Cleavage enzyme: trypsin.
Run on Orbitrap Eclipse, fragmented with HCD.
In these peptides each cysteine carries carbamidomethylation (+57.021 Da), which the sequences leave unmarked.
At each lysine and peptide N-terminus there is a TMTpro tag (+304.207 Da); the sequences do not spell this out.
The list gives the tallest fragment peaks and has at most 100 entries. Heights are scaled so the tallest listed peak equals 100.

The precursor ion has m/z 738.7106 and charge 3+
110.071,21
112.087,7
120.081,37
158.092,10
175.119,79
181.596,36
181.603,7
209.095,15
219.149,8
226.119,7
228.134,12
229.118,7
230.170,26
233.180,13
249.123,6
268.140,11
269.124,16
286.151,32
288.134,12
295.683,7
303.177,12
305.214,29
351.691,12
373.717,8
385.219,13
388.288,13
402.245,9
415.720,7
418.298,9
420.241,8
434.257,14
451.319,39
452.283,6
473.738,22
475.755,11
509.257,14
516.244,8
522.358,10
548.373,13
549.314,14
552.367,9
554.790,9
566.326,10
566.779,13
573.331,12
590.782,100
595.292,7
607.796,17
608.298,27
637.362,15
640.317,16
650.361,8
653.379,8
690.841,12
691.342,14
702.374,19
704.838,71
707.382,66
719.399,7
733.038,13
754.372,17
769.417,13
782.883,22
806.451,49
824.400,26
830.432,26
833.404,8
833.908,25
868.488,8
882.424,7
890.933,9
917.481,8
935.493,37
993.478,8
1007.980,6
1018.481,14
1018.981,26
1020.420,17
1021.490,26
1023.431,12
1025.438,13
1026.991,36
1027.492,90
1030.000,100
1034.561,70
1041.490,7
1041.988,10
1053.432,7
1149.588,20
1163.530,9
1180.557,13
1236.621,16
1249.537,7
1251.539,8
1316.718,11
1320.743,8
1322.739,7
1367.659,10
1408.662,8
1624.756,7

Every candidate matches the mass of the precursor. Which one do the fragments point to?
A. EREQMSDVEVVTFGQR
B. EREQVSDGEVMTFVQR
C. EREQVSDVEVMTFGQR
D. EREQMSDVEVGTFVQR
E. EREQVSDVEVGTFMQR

Choice D, EREQMSDVEVGTFVQR. Per candidate, the matched b and y ions number 20 for A, 13 for B, 8 for C, 25 for D and 8 for E.

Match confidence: very high
Marked peaks: y(1)+ = 175.119; y(2)+ = 303.177; y(3)+ = 402.245; y(4)+ = 549.314; y(5)+ = 650.361; y(6)+ = 707.382; y(7)+ = 806.451; y(8)+ = 935.493; y(9)+ = 1034.561; y(10)+ = 1149.588; y(11)+ = 1236.621; y(12)+ = 1367.659; y(14)+ = 1624.756; y(15)++ = 890.933; b(1)+ = 434.257; b(2)++ = 295.683; b(3)+ = 719.399; b(7)+ = 1180.557; b(7)++ = 590.782; b(8)++ = 640.317; b(9)+ = 1408.662; b(9)++ = 704.838; b(10)++ = 754.372; b(11)++ = 782.883; b(12)++ = 833.404; y(1)-NH3+ = 158.092; y(2)-NH3+ = 286.151; y(3)-NH3+ = 385.219; y(8)-H2O+ = 917.481; y(10)-NH3++ = 566.779; y(15)-NH3++ = 882.424; b(2)-NH3+ = 573.331; b(3)-NH3+ = 702.374; b(3)-NH3++ = 351.691; b(4)-NH3+ = 830.432; b(4)-NH3++ = 415.720; b(7)-NH3+ = 1163.530; b(12)-H2O++ = 824.400; parent-NH3+++ = 733.038; int VQ = 228.134; int VE = 229.118; int TF = 249.123; R-NH3 immonium = 112.087; F immonium = 120.081; cleaved tag = 305.214